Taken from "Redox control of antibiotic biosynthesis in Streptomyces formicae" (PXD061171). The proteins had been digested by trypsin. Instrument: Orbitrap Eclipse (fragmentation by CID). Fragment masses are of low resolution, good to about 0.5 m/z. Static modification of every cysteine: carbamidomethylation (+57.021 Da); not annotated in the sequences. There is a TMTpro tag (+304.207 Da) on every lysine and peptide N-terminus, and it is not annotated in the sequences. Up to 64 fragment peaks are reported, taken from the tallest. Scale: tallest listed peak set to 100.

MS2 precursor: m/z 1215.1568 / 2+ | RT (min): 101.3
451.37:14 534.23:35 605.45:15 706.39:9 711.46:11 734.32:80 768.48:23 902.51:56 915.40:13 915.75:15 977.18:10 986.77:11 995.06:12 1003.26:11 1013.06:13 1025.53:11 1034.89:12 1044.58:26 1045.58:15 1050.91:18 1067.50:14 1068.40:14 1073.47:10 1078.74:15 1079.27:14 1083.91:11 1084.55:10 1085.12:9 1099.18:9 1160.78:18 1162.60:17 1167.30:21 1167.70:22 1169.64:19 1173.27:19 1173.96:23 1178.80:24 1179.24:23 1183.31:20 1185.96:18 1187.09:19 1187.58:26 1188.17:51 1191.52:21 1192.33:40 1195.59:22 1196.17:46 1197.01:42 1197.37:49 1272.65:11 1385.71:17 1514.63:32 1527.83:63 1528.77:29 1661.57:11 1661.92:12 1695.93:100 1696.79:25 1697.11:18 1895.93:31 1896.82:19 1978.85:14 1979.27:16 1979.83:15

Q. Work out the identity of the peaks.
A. 451.37: y1 +K, 711.46: y3 +FL, 768.48: y4 +G, 915.40: y5 +F, 1044.58: y6 +E, 1527.83: y10, 1695.93: y12 +PA, 1895.93: y14 +AE, 534.23: b3 +GGD, 734.32: b5 +AE, 902.51: b7 +PA, 1272.65: b10 +PCL, 1385.71: b11 +L, 1514.63: b12 +E, 1661.92: b13 +F, 1978.85: b16 +GFL, 1025.53: y16-H2O²⁺, 706.39: a5, 1045.58: y6 isotope, 1528.77: y10 isotope, 1696.79: y12 isotope, 1896.82: y14 isotope

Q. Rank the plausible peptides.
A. GGDAEPAPCLLEFGFLK, secure, 99%

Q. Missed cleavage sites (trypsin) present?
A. No.

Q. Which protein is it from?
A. Regulatory protein (KY5_4239c, A0A291QCN5), residues 32 to 48.